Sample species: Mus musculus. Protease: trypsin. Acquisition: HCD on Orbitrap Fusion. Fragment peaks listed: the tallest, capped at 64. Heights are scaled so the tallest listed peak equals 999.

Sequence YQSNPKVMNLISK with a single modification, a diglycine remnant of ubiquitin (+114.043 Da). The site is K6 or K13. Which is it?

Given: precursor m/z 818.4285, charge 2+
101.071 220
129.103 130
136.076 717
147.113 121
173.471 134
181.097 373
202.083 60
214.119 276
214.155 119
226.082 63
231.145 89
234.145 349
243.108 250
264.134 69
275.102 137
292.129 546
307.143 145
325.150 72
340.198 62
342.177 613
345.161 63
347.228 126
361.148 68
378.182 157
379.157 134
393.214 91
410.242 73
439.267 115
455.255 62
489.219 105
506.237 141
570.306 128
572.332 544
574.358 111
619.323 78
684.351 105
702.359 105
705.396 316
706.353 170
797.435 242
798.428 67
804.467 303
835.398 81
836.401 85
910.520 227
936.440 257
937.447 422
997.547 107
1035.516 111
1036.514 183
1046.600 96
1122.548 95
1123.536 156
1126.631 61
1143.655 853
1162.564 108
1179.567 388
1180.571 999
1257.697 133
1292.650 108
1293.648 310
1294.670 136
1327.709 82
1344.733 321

The modification sits at K6, so the peptide is YQSNPK[GG]VMNLISK. K6, not K13, is consistent with y2 at 234.145, y6 at 705.396 and y7 at 804.467.

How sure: 0.99
Annotation: 101.071: imm. Q; 129.103: y1-H2O; 136.076: imm. Y; 147.113: y1; 234.145: y2; 264.134: a2; 275.102: b2-NH3; 292.129: b2; 345.161: int VMN; 347.228: y3; 361.148: b3-H2O; 379.157: b3; 439.267: int PK[GG]V; 570.306: int PK[GG]VM; 572.332: y9 2+; 574.358: y5; 684.351: int PK[GG]VMN; 705.396: y6; 797.435: int PK[GG]VMNL; 804.467: y7; 1046.600: y8; 1126.631: y9-NH3; 1143.655: y9; 1257.697: y10; 1327.709: y11-NH3; 1344.733: y11